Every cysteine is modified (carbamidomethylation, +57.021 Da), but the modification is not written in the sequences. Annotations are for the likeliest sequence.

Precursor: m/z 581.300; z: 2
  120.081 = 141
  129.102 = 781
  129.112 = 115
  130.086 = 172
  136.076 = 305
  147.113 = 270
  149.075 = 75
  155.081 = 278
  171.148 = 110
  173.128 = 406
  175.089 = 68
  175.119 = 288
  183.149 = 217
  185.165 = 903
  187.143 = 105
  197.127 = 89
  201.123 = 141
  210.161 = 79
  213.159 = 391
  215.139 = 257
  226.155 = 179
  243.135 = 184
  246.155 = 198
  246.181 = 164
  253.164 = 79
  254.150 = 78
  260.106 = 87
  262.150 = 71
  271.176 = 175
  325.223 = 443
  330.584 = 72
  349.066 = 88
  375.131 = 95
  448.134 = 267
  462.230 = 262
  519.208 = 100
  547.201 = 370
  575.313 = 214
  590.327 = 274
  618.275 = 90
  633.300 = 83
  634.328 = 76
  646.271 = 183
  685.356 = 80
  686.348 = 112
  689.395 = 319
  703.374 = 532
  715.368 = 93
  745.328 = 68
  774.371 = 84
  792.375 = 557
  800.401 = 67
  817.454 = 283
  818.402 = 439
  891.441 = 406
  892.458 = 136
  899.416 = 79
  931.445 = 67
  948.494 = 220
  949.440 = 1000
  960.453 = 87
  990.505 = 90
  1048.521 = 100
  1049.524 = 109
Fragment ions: y8 = 949.44 | a2 = 185.17 | y6 = 703.37 | y7 = 818.40 | b2 = 213.16 | y1 = 175.12 | y4 = 462.23 | y5 = 575.31 | y2 = 246.16 | imm(R) = 129.11 | y6-NH3 = 686.35 | y9 M+1 = 1049.52 | y9 = 1048.52 | MDQ internal = 375.13 | y6-H2O = 685.36 | b8-NH3 = 899.42 | y7-H2O = 800.40
Leading candidate: LVMDQISEAR - 0.99
Modified residues: none | Theoretical neutral mass: 1160.5860 Da | Backbone bonds with an ion: 8 of 9 | Source protein: Histone deacetylase complex subunit SAP130 (SAP130, Q9H0E3) | Taxon: Homo sapiens | Residues whose order the peaks leave open: S7-E8

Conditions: The sample was sourced from Homo sapiens. Sample details: strain: OSU-CLL; material: cells; treatment: alkyne-tagged analog 19; time: 2 h; extract: click-chemistry biotin azide streptavidin pull-down, tryptic digest. Peptides were produced with trypsin as the protease. The mass spectrometer used was Orbitrap Fusion Lumos, with HCD as the fragmentation method.